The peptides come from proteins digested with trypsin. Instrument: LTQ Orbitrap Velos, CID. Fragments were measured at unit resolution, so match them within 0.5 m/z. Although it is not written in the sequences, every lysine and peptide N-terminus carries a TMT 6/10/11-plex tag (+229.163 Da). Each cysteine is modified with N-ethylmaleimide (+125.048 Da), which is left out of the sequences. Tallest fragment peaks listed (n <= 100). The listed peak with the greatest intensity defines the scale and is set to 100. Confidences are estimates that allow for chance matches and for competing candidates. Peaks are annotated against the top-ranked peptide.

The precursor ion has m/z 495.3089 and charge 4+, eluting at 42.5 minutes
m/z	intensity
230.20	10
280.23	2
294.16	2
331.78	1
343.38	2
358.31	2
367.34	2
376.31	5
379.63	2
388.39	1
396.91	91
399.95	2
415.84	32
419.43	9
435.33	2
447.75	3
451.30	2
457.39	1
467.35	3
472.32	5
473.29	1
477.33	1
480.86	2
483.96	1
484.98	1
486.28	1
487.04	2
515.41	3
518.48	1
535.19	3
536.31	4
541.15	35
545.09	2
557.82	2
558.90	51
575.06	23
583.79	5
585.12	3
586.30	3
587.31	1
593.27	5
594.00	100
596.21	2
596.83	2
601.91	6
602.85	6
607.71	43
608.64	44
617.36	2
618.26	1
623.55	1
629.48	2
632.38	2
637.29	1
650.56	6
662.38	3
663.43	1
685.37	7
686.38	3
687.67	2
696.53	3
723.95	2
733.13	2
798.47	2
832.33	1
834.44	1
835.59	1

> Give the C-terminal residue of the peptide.
Lysine, K.

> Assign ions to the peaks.
- y1, 376.31
- y4++, 396.91
- b3++, 415.84
- b4++, 472.32
- y2-NH3, 515.41
- b5++, 536.31
- y7++, 575.06
- b6++, 594.00
- b7++, 650.56
- y3-NH3, 662.38
- y3-NH3 isotope, 663.43
- y9++, 696.53

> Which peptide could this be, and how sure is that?
* KQDLQDLFRK [0.99]